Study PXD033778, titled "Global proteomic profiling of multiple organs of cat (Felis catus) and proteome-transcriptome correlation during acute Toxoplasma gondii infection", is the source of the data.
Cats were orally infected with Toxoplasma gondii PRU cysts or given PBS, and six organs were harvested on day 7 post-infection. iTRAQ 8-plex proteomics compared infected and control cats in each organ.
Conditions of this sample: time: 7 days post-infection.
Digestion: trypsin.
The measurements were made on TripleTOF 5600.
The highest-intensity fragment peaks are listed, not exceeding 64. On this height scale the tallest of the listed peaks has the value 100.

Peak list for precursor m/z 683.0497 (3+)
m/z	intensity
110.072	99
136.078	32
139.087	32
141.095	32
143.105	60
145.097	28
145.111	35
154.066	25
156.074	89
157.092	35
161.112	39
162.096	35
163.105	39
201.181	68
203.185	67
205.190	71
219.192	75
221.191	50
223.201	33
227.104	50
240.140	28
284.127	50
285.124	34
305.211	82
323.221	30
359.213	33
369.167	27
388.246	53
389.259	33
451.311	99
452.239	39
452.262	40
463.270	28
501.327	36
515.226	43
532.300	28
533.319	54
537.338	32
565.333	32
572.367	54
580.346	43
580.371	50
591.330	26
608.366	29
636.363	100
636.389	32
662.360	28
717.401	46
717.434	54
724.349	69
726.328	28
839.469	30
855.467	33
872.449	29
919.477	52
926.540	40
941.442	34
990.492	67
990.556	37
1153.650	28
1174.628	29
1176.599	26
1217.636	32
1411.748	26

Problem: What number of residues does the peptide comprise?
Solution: 13 residues in total.

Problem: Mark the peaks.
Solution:
451.311 → y1+
580.371 → y2+
717.434 → y3+
359.213 → y3++
452.239 → b1+
565.333 → b2+
636.363 → b3+
919.477 → b6+
1217.636 → b9+
926.540 → y5-H2O+
572.367 → b3-CH4SO+
1153.650 → b9-CH4SO+
537.338 → a2+
608.366 → a3+
110.072 → imm(H)
305.211 → cleaved tag

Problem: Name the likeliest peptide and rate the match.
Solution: (itraq8)-M(ox)LAPEGALNIHEK(itraq8) (0.99)

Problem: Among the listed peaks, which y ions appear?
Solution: y1, y2 and y3.

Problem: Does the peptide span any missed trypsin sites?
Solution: No site was missed.

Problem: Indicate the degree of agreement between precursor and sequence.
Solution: Theoretical m/z = 683.0537, thus error = -5.9 ppm.

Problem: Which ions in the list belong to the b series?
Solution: b1, b2, b3, b6 and b9.